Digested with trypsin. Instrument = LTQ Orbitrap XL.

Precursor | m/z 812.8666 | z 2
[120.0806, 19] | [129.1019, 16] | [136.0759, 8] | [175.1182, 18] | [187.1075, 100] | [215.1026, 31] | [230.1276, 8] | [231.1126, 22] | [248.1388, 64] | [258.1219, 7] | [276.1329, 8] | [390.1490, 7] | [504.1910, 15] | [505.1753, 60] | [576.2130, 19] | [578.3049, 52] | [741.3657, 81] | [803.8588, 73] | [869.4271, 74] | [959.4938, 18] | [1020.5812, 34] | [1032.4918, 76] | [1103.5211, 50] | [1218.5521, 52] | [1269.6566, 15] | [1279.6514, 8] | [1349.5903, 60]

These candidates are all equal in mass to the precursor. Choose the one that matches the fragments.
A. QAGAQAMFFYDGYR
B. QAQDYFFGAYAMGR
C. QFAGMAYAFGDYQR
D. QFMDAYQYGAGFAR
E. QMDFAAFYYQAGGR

Result: D, QFMDAYQYGAGFAR. The counts of b and y ions that match are 1 for A, 1 for B, 3 for C, 9 for D and 3 for E.

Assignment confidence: almost certain, 99%
Ions assigned: 741.3657 y7, 1032.4918 y9, 869.4271 y8, 803.8588 precursor-H2O 2+, 248.1388 a2, 1349.5903 y12, 505.1753 b4-NH3, 578.3049 y6, 1218.5521 y11, 1103.5211 y10, 576.2130 b5-NH3, 120.0806 F immonium, 175.1182 y1, 504.1910 b4-H2O, 276.1329 b2, 136.0759 Y immonium, 258.1219 b2-H2O, 390.1490 b3-NH3